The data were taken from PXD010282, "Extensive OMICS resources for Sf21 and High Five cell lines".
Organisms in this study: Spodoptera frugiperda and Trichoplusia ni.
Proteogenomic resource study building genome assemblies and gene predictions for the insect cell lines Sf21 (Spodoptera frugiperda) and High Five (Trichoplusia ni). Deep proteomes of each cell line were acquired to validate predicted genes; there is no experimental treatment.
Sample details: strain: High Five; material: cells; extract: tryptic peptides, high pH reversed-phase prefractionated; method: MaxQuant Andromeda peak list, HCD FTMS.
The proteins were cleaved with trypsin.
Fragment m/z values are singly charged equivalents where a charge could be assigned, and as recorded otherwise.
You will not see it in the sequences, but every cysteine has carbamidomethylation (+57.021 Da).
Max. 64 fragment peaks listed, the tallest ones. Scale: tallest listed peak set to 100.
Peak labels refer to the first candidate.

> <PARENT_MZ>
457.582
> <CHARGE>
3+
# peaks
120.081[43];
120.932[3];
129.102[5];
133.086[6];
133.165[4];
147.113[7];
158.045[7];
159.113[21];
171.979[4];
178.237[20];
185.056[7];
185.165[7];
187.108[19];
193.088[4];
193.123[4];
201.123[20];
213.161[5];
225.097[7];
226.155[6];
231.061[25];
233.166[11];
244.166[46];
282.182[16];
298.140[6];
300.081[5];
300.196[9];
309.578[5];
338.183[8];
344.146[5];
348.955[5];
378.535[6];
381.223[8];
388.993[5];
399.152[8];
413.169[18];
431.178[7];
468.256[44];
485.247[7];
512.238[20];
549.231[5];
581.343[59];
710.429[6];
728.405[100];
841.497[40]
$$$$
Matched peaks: 147.113 [y1 +K], 244.166 [y2 +P], 381.223 [y3 +H], 468.256 [y4 +S], 581.343 [y5 +L], 728.405 [y6 +F], 841.497 [y7 +L], 231.061 [b2 +N(deam)D], 344.146 [b3 +L], 431.178 [b4 +S], 129.102 [y1-18], 226.155 [y2-18], 413.169 [b4-18], 512.238 [b5-18], 159.113 [internal-SV-28], 185.165 [internal-VL-28], 187.108 [internal-SV], 201.123 [internal-LS], 213.161 [internal-VL], 225.097 [internal-SH], 338.183 [internal-LSH], 120.081 [imm. F]
First choice: N(deam)DLSVLFLSHPK
Posterior probability: 99%
Mods: deamidation on N1
Molecular formula: C63H99N15O19
Matched intensity: 77%
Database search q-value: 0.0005
Source protein: RNA exonuclease 4 (LOC113492267, A0A7E5VB45)
Location: 258-269
Taxon: Trichoplusia ni
Observed mass: 1369.724 Da
Residues the ladder does not order: N1-D2